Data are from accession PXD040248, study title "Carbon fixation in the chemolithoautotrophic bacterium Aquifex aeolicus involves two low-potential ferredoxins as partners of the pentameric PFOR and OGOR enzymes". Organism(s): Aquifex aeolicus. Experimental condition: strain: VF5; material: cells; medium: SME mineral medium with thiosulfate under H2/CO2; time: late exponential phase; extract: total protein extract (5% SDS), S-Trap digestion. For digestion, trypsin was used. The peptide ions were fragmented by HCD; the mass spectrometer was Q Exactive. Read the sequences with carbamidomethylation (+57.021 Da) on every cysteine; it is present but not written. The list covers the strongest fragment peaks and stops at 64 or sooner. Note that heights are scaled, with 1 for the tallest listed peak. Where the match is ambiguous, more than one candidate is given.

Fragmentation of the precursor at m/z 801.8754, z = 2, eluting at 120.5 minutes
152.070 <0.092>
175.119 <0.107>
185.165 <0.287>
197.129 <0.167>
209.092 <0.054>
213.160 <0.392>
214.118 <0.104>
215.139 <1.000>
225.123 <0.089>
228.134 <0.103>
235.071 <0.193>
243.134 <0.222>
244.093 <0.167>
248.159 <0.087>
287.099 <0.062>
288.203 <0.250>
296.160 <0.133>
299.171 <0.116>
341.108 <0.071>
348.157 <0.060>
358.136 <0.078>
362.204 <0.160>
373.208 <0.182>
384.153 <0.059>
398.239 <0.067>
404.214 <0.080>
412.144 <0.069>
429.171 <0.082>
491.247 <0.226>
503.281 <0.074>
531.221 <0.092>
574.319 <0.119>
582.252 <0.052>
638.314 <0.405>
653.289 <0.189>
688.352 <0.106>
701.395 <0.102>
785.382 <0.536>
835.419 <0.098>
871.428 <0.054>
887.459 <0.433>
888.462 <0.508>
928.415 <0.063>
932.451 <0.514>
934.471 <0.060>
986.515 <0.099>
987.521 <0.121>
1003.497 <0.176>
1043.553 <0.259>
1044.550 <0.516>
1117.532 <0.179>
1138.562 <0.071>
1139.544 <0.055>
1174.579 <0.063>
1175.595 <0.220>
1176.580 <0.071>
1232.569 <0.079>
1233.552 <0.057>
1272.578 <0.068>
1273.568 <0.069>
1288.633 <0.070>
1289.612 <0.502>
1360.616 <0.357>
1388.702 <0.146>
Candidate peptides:
1. EIAGDNAFFFENTK - 0.99
Monoisotopic mass: 1601.7362 Da; Error: +0.0 ppm; Intensity explained: 42%; Backbone bonds with an ion: 10 of 13; Protein: Mannosyltransferase A (mtfA, O67183); Position in protein: 527-540
Fragment ions: a2+ at 215.139, b2-H2O+ at 225.123, b2+ at 243.134, internal AGD at 244.093, y2+ at 248.159, internal GDN at 287.099, b3-H2O+ at 296.160, internal AGDN at 358.136, y3+ at 362.204, y4+ at 491.247, b6-H2O+ at 582.252, y5+ at 638.314, b7-H2O+ at 653.289, y6+ at 785.382, y7+ at 932.451, y8+ at 1003.497, y9+ at 1117.532, y10+ at 1232.569, y12+ at 1360.616
Probably co-isolated: IVVNMGVGEAVQDIR/2 at m/z 800.43, with y1+ at 175.119, b2+ at 213.160, y2+ at 288.203, y6+ at 701.395, y8+ at 887.459, y10+ at 1043.553, y12+ at 1288.633